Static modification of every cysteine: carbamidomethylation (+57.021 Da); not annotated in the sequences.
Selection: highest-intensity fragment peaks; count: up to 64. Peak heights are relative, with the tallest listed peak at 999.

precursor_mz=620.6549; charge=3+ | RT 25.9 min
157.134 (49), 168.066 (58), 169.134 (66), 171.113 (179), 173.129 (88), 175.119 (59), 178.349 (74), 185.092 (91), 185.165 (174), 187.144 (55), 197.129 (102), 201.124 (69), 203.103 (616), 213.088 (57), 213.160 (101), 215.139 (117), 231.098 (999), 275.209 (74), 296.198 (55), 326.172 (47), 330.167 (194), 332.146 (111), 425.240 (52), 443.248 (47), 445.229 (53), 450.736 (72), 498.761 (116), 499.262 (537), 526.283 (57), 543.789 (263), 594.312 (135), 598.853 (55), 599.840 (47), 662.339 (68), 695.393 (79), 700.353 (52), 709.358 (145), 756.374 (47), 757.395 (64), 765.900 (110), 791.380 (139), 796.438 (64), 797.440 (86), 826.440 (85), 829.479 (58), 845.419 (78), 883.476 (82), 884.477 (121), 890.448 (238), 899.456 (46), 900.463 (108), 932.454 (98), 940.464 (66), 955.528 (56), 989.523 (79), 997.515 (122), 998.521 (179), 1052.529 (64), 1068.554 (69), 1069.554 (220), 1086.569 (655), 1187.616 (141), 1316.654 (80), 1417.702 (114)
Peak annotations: 275.209: y2; 662.339: y5; 791.380: y6; 890.448: y7; 989.523: y8; 1086.569: y9; 543.789: y9^2; 1187.616: y10; 594.312: y10^2; 1316.654: y11; 1417.702: y12; 709.358: y12^2; 765.900: y13^2; 231.098: b2; 330.167: b3; 443.248: b4; 1068.554: y9-H2O; 700.353: y12-H2O^2; 213.088: b2-H2O; 425.240: b4-H2O; 526.283: b5-H2O; 756.374: b7-H2O; 203.103: a2; 169.134: internal-PV-CO; 185.165: internal-VI-CO; 187.144: internal-IT-CO; 197.129: internal-PV; 213.160: internal-VI; 215.139: internal-IT; 296.198: internal-PVV; 332.146: internal-TET; 445.229: internal-ITET
What it could be:
#1 TEVITETPVVEEEEKK	99%
Molecular formula: C80H134N18O32 | Precursor error: +0.9 ppm | Matched intensity: 62% | Bond coverage: 11 of 15 | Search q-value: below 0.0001 | Observed mass: 1858.943 Da

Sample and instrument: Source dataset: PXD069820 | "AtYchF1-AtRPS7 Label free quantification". The sample is from Arabidopsis thaliana. Sample conditions: material: whole seedlings; time: 11 days old. Digestion: trypsin. The fragmentation method was HCD, and the measurements were made on Orbitrap Fusion Lumos.